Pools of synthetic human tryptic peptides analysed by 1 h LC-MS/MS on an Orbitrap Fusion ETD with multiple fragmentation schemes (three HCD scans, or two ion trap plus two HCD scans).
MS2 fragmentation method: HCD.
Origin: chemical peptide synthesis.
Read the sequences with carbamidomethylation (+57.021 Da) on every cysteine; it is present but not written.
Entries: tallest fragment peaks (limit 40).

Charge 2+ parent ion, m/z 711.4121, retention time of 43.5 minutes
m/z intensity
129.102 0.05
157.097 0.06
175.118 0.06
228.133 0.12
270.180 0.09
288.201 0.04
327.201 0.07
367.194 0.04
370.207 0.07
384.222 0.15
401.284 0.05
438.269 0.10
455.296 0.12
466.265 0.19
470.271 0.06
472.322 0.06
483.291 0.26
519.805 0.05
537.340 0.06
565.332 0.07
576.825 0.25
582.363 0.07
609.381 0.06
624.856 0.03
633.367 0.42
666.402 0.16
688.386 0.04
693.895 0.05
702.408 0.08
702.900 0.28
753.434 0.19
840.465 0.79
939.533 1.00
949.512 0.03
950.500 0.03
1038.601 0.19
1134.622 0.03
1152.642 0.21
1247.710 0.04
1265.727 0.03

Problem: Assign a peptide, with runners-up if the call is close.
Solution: GVLNVVSSGHALLR
Confidence: 0.99

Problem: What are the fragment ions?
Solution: a2 129.102 | b2 157.097 | y1 175.118 | int(LN) 228.133 | b3 270.180 | y2 288.201 | int(VLN) 327.201 | b4-NH3 367.194 | b4 384.222 | y3 401.284 | y4-NH3 455.296 | b5-NH3 466.265 | y9++ 470.271 | y4 472.322 | b5 483.291 | y10++ 519.805 | b6-NH3 565.332 | y11++ 576.825 | b6 582.363 | y5 609.381 | y12-NH3++ 624.856 | y12++ 633.367 | y6 666.402 | p-H2O++ 702.408 | p-NH3++ 702.900 | y7 753.434 | y8 840.465 | y9 939.533 | b10 950.500 | y10 1038.601 | b12 1134.622 | y11 1152.642 | b13 1247.710 | y12 1265.727

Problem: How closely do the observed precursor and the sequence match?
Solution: Calc. m/z 711.4148, error -3.8 ppm.

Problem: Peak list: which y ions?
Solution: y1, y2, y3, y4, y5, y6, y7, y8, y9, y10, y11 and y12.